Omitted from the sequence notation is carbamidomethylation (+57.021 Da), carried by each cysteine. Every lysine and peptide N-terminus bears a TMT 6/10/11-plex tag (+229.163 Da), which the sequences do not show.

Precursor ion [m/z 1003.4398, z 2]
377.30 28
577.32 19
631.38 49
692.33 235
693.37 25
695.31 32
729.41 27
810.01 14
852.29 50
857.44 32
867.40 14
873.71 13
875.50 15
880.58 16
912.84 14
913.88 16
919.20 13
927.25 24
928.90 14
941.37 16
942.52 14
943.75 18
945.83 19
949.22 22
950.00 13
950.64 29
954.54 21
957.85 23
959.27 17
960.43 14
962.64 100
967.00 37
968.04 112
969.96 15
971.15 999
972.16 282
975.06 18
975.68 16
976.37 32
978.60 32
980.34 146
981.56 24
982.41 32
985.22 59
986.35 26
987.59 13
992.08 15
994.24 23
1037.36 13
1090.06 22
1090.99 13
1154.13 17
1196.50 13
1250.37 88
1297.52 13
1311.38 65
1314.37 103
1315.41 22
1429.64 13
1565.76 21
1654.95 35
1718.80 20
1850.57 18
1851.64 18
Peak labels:
- y5, 695.31
- y10, 1314.37
- b1 +F, 377.30
- b4 +SLD, 692.33
- b5 +C, 852.29
- b6 +P, 949.22
- b8 +SC, 1196.50
- b9 +D, 1311.38
- p-H2O++, 994.24
- b4 iso1, 693.37
- y10 iso1, 1315.41
First choice: FSLDCPSCDM[Oxidation]MELR (low) / FSLDCPSCDMM[Oxidation]ELR (low)
Precursor neutral mass: 2004.865 Da

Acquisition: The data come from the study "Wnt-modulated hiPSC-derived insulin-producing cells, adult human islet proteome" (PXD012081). The biological material was derived from Homo sapiens. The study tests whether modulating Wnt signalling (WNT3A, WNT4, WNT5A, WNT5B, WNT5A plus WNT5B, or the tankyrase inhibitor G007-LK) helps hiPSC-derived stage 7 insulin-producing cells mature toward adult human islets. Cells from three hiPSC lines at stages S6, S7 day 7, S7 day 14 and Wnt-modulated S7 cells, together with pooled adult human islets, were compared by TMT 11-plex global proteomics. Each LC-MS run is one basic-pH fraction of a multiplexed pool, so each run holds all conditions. Conditions of this sample: run type: fraction series; material: hiPSC-derived pancreatic endocrine cells and adult pancreatic islets (mixed in TMT pool); extract: basic pH reversed-phase peptide fraction. Enzyme used for proteolysis: trypsin. Instrument used: Orbitrap Fusion. Fragmentation used: CID. The fragment scans are low resolution (about ±0.5 m/z).